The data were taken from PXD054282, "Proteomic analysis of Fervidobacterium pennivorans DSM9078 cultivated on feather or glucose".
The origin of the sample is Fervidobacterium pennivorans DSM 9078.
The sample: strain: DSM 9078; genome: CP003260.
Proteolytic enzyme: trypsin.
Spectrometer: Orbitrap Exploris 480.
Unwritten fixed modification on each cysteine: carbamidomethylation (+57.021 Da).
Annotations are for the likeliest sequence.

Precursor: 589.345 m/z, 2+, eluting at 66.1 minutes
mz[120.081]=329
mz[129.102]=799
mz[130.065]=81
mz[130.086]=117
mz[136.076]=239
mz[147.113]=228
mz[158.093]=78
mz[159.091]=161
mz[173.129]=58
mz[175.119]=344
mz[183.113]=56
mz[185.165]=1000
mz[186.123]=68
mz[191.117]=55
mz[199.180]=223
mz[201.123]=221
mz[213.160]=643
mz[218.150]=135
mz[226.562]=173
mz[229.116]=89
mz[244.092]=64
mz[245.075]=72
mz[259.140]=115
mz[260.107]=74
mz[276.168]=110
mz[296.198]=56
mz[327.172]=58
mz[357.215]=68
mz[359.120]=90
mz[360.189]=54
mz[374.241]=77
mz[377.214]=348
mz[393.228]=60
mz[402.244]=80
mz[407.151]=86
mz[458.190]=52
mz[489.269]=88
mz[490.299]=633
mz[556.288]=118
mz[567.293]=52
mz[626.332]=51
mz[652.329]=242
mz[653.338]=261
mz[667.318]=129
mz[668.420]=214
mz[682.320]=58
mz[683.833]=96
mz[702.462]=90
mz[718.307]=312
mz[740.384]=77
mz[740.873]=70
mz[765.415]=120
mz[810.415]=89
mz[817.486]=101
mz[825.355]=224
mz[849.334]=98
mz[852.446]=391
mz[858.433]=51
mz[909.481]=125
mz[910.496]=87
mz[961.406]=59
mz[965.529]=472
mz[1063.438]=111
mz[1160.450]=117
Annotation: y1 +K = 147.11, y3 +QV = 374.24, y4 +D = 489.27, y5 +Y = 652.33, y6 +I = 765.42, y7 +S = 852.45, y8 +L = 965.53, b2 +IV = 213.16, y1-H2O = 129.10, y1-NH3 = 130.09, y3-NH3 = 357.22, a2 = 185.17, imm(Y) = 136.08
Candidate peptides: {"IVLSIYDQVK": "confident"}
PTMs: none; Monoisotopic mass: 1176.6754 Da; Explained intensity: 40%; Bonds covered: 7 of 9; Species: Fervidobacterium pennivorans